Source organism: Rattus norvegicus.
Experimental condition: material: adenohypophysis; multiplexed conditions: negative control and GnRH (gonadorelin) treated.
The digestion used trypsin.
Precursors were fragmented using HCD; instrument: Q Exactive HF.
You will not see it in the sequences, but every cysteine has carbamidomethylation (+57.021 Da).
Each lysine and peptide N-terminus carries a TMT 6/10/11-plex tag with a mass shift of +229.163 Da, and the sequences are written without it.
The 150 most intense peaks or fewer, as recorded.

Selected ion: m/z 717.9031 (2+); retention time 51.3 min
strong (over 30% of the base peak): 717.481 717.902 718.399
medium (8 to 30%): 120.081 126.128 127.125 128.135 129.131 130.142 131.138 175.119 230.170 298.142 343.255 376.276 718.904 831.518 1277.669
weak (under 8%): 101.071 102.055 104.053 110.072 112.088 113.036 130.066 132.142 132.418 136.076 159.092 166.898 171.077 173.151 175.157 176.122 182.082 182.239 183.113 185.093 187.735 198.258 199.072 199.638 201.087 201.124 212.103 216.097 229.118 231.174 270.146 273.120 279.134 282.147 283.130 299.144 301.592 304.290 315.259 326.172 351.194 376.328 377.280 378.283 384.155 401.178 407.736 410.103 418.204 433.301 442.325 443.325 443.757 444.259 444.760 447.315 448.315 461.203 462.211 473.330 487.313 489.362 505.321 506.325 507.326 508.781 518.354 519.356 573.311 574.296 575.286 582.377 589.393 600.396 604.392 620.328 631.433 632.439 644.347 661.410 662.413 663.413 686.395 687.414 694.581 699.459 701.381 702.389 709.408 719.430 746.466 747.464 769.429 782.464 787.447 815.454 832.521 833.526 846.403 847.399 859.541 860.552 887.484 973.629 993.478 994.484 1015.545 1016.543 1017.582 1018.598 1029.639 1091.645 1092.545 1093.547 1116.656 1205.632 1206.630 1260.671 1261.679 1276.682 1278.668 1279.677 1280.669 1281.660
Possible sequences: {"LVFELWQDR": "firm"}
Elemental formula: C65[13C]4H104N15[15N]O17 | Theoretical neutral mass: 1433.7870 Da | Share of listed intensity explained: 61% | Bonds covered: 6 of 8 | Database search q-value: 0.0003 | Order taken from the database: E4-L5, Q7-D8
Annotated peaks: 175.119 = y1 | 418.204 = y3 | 846.403 = y6 | 993.478 = y7 | 1092.545 = y8 | 343.255 = b1 | 442.325 = b2 | 589.393 = b3 | 831.518 = b5 | 1017.582 = b6 | 1260.671 = b8 | 273.120 = y2-NH3 | 401.178 = y3-NH3 | 315.259 = a1 | 717.902 = prec++ | 101.071 = immonium Q | 102.055 = immonium E | 112.088 = immonium R-NH3 | 120.081 = immonium F | 159.092 = immonium W | 230.170 = whole tag | 126.128 = reporter ion | 127.125 = reporter ion | 128.135 = reporter ion | 129.131 = reporter ion | 130.142 = reporter ion | 131.138 = reporter ion | 132.142 = reporter ion 13C | 176.122 = y1 13C | 231.174 = whole tag 13C | 443.325 = b2 13C | 718.399 = prec++ 13C | 718.904 = prec++ 13C2 | 832.521 = b5 13C | 833.526 = b5 13C2 | 847.399 = y6 13C | 994.484 = y7 13C | 1093.547 = y8 13C | 1261.679 = b8 13C